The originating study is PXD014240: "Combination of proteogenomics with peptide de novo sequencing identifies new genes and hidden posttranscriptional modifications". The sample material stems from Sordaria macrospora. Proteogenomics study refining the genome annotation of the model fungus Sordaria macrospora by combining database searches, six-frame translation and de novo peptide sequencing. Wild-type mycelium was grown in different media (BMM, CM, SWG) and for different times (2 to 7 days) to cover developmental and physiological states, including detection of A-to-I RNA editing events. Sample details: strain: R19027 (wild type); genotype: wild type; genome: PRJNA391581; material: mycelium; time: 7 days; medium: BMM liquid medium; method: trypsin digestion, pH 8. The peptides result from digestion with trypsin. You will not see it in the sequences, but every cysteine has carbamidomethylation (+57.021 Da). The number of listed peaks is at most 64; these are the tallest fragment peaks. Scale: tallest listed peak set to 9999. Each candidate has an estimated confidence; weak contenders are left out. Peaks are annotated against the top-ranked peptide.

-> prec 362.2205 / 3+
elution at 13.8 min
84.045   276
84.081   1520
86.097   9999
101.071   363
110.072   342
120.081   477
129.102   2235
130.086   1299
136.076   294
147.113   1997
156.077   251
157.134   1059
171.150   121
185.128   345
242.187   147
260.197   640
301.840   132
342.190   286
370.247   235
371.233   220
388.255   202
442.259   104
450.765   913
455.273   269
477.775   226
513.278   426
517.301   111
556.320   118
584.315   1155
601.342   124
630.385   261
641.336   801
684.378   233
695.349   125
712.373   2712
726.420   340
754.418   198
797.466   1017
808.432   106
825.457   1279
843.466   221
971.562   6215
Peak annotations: imm. E-H2O = 84.045, imm. K-NH3 = 84.081, imm. L/I = 86.097, imm. Q = 101.071, y1-H2O = 129.102, y1-NH3 = 130.086, y1 = 147.113, a2 = 157.134, b2 = 185.128, y2-H2O = 242.187, y2 = 260.197, ANR internal = 342.190, y3-H2O = 370.247, y3-NH3 = 371.233, y3 = 388.255, y7 2+ = 450.765, b4 = 455.273, y8-NH3 2+ = 477.775, NRIE internal = 513.278, y4 = 517.301, y5 = 630.385, a7 = 797.466, b7-NH3 = 808.432, b7 = 825.457, y8 = 971.562
Candidate: LANRIEQLK (confidence 99%)
Modifications: none
Chemical formula: C47H85N15O14
Calculated monoisotopic mass: 1083.6400 Da
Explained intensity: 80%
Backbone bonds with an ion: 7 of 8
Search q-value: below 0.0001
Protein's organism: Sordaria macrospora
Observed mass: 1083.640 Da
Residues the ladder does not order: N3-R4